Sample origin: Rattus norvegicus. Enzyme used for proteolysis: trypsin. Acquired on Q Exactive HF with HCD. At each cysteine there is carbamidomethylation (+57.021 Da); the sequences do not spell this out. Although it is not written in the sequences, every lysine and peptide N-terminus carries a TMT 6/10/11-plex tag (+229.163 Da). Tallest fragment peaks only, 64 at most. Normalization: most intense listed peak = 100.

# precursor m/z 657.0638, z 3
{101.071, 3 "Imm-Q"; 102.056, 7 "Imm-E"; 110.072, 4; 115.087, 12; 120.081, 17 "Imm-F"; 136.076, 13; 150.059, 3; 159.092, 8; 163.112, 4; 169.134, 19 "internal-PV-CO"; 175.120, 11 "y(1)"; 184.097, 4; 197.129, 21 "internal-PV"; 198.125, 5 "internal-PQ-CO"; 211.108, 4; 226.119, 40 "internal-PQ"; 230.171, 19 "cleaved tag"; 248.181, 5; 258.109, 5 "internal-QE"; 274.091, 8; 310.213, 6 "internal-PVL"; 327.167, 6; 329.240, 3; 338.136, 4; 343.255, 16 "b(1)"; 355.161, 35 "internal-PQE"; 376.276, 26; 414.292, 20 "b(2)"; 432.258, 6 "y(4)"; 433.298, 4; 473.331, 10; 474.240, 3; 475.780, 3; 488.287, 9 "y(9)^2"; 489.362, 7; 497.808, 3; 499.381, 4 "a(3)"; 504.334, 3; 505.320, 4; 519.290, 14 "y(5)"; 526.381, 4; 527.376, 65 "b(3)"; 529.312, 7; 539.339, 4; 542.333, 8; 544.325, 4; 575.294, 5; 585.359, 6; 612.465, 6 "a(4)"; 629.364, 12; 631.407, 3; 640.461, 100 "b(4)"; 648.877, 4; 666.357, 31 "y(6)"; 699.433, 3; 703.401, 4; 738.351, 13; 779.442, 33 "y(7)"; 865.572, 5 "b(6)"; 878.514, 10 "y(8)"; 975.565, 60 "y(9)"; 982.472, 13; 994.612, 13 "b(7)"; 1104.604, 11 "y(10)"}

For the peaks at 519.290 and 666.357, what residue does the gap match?
The two peaks differ by 147.067; this matches phenylalanine (F), residue mass 147.068.

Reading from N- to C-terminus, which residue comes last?
Arginine (R).

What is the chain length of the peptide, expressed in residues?
The peptide is 16 residues long.

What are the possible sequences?
LAIIPQEPVLFSGTVR (0.99)

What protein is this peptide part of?
ATP-binding cassette sub-family C member 5 (Abcc5, Q9QYM0), residues 1269 to 1284.

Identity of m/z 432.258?
m/z 432.258 represents y(4), namely the last 4 residues (GTVR), charge 1+.

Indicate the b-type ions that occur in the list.
b1, b2, b3, b4, b6 and b7.

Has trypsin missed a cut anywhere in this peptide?
None present.